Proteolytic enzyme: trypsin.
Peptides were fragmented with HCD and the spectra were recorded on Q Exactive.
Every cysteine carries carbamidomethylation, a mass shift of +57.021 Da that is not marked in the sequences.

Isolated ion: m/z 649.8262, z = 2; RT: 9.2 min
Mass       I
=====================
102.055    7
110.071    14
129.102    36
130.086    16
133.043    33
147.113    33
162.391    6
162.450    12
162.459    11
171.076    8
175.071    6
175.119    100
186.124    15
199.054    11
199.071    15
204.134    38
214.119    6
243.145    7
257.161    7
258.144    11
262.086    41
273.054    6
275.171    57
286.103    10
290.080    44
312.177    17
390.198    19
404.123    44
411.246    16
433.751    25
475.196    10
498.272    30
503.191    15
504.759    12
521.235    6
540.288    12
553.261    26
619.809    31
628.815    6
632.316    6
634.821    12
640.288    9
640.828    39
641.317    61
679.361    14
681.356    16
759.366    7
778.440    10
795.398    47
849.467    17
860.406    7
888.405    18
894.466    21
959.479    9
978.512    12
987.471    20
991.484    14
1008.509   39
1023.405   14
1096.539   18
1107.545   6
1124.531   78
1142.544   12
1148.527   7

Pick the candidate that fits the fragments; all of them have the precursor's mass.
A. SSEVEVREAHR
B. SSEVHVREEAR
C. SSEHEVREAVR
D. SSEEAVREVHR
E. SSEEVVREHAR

The answer is D, SSEEAVREVHR.

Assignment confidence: secure
Assigned peaks: 102.055 -> immonium E | 110.071 -> immonium H | 175.071 -> b2 | 175.119 -> y1 | 286.103 -> b3-H2O | 312.177 -> y2 | 411.246 -> y3 | 433.751 -> y7(2+) | 498.272 -> y8(2+) | 540.288 -> y4 | 641.317 -> p-NH3(2+) | 679.361 -> y5-NH3 | 759.366 -> b7 | 849.467 -> y7-NH3 | 860.406 -> a8 | 888.405 -> b8 | 959.479 -> a9 | 978.512 -> y8-NH3 | 987.471 -> b9 | 1096.539 -> a10 | 1107.545 -> y9-NH3 | 1124.531 -> b10